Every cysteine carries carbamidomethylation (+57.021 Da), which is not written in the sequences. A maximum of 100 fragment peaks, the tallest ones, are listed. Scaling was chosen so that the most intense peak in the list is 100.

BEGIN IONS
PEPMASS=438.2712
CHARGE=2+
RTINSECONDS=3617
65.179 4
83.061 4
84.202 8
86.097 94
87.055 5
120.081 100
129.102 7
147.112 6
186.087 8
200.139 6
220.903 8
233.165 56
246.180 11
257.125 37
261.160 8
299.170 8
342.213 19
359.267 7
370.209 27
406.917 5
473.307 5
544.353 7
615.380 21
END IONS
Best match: LFAANLVK, 0.99
Modified residues: none | Elemental formula: C42H70N10O10 | Precursor mass error: +0.2 ppm | Intensity explained: 88% | Cleavages seen: 6 of 7 | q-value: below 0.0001 | Protein: DNA ligase (ligA, Q04KH2) | Residues: 448-455 | Species: Streptococcus pneumoniae | Order not fixed by the main ion series: L1-F2
Fragment annotation:
86.097: imm. L/I
87.055: imm. N
120.081: imm. F
129.102: y1-H2O+
147.112: y1+
186.087: int AN
233.165: a2+
246.180: y2+
257.125: int AAN
261.160: b2+
299.170: int ANL
359.267: y3+
370.209: int AANL
473.307: y4+
544.353: y5+
615.380: y6+

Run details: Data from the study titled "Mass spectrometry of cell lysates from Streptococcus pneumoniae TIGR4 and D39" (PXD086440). The study's record names Streptococcus pneumoniae TIGR4 and Streptococcus pneumoniae D39. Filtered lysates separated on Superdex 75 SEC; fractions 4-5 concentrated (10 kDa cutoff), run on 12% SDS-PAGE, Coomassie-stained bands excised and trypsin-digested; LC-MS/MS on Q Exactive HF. Sample conditions: strain: D39; genotype: wild type; material: cell lysate; extract: size-exclusion fractions 4-5, >10 kDa, SDS-PAGE band. The peptides come from proteins digested with trypsin. Acquired on Q Exactive HF.